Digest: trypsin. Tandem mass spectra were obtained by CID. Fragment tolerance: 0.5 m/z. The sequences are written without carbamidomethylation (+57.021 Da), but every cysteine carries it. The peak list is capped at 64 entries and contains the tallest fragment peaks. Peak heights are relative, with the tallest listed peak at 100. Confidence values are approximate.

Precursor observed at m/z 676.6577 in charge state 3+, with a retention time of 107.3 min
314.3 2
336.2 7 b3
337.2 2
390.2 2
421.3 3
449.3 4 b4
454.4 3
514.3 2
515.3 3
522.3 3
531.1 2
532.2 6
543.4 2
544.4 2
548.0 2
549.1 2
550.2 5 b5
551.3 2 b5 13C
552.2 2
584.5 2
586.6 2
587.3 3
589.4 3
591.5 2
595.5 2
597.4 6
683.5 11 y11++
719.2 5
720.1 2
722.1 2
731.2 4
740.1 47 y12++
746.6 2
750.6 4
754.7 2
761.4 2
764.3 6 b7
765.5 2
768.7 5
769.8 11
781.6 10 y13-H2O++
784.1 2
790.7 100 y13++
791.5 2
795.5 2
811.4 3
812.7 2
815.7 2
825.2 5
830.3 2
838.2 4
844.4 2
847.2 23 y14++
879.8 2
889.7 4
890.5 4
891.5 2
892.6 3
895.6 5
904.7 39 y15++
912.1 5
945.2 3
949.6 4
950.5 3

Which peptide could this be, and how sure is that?
* GYDITLTMPETMSQERR: 99%

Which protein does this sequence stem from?
cysteine synthase (B9G79_10430, A0A1Z3N940, Bdellovibrio bacteriovorus), residues 87 to 103.

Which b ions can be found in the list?
b3, b4, b5 and b7.

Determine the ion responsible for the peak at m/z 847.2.
m/z 847.2, ion y14++, the last 14 residues (ITLTMPETMSQERR), charge 2+.

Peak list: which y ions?
y11, y12, y13, y14 and y15.